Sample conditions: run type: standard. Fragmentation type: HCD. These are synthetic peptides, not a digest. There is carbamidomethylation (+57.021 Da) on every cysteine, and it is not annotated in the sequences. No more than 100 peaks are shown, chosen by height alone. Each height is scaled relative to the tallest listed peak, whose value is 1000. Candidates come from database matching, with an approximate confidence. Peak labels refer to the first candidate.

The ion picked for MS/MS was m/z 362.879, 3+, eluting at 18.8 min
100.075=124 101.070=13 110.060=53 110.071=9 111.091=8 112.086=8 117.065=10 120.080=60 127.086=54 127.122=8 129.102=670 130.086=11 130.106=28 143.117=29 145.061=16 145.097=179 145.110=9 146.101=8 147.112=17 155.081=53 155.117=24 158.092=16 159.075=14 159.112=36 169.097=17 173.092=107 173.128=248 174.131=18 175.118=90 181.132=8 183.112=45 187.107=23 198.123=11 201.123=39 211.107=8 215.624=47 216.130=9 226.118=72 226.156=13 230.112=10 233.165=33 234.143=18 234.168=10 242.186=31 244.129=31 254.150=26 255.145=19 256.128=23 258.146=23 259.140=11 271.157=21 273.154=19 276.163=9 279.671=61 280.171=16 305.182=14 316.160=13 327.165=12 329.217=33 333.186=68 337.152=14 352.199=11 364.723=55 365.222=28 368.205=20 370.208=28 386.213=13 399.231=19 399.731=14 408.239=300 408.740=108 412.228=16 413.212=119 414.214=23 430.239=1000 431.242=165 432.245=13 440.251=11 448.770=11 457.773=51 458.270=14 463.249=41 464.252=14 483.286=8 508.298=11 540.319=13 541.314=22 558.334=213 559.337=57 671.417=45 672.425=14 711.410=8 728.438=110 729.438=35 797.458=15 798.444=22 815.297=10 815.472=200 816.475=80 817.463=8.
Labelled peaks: y1+ (175.12); y2+ (276.16); y3+ (333.19); y4+ (430.24); y4++ (215.62); y5+ (558.33); y5++ (279.67); y6+ (671.42); y7+ (728.44); y7++ (364.72); y8+ (815.47); y8++ (408.24); y9++ (457.77); y10++ (508.30); b2+ (173.09); y1-NH3+ (158.09); y2-NH3+ (259.14); y3-NH3+ (316.16); y4-H2O+ (412.23); y4-NH3+ (413.21); y5-H2O+ (540.32); y5-NH3++ (271.16); y7-NH3+ (711.41); y8-H2O+ (797.46); y8-NH3+ (798.44); y8-H2O++ (399.23); y9-H2O++ (448.77); b2-H2O+ (155.08); b3-H2O+ (254.15); a2+ (145.10); internal-SG-CO (117.07); internal-SG (145.06); internal-GT (159.08); internal-VS-CO (159.11); internal-VS-H2O (169.10); internal-TV-CO (173.13); internal-TV-H2O (183.11); internal-VS (187.11); internal-TV (201.12); internal-VSG-H2O (226.12); internal-KP (226.16); internal-LK (242.19); internal-VSG (244.13); internal-PGT (256.13); internal-SGL (258.15); R-NH3 immonium (112.09); a2+ iso1 (146.10); internal-TV-CO iso1 (174.13); y5++ iso1 (280.17); y7++ iso1 (365.22); y8-H2O++ iso1 (399.73); y8++ iso1 (408.74); y4-NH3+ iso1 (414.21); y4+ iso1 (431.24); y4+ iso2 (432.25); y5+ iso1 (559.34); y6+ iso1 (672.43); y7+ iso1 (729.44); y8+ iso1 (816.48)
Leading candidate: ATVSGLKPGTR, probability 99%
Share of listed intensity explained: 73%
Cleavages seen: 10 of 10
Observed mass: 1085.615 Da
Residues whose order the peaks leave open: none